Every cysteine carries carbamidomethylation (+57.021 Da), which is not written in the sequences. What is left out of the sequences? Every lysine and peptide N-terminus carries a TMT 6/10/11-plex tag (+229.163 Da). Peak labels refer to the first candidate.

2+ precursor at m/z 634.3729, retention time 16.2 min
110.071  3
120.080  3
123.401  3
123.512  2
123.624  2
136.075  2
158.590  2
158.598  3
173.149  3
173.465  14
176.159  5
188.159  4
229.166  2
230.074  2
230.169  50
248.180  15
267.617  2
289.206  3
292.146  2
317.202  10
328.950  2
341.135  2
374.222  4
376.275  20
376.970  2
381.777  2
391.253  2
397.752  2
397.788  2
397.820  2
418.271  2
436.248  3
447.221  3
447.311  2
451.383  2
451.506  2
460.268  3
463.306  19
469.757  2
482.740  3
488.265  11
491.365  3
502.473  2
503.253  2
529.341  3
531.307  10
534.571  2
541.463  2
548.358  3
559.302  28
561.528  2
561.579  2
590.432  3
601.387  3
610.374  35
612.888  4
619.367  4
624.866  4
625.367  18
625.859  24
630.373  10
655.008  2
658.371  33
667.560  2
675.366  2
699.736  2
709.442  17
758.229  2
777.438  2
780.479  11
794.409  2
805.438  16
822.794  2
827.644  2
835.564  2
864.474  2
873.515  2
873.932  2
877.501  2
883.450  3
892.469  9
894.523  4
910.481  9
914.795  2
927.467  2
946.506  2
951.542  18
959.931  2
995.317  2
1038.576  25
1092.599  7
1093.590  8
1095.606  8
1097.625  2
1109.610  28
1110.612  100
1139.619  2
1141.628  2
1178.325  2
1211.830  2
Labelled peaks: y1 = 376.275 | y2 = 463.306 | y3 = 610.374 | y4 = 709.442 | y5 = 780.479 | y6 = 894.523 | y7 = 951.542 | b1 = 317.202 | b2 = 374.222 | b3 = 488.265 | b4 = 559.302 | b5 = 658.371 | b6 = 805.438 | b7 = 892.469 | y6-NH3 = 877.501 | a1 = 289.206 | a3 = 460.268 | a4 = 531.307 | a5 = 630.373 | a6 = 777.438 | a7 = 864.474 | prec-H2O++ = 625.367 | prec-NH3++ = 625.859 | imm F = 120.080 | intact tag = 230.169
Match: SGNAVFSK
Chance of being right: 0.99
PTMs: only the fixed ones
Matched intensity: 50%

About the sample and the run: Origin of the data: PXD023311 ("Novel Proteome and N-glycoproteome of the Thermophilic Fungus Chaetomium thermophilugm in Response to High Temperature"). Sampled organism(s): Thermochaetoides thermophila. Sample conditions: strain: CGMCC 3.17990; material: mycelium; medium: CCM medium; time: 3 days growth; temperature: 30, 50 and 55 °C mixed in one TMT set; fraction: 18. For digestion, trypsin was used. MS/MS on Q Exactive Plus, fragmentation by HCD.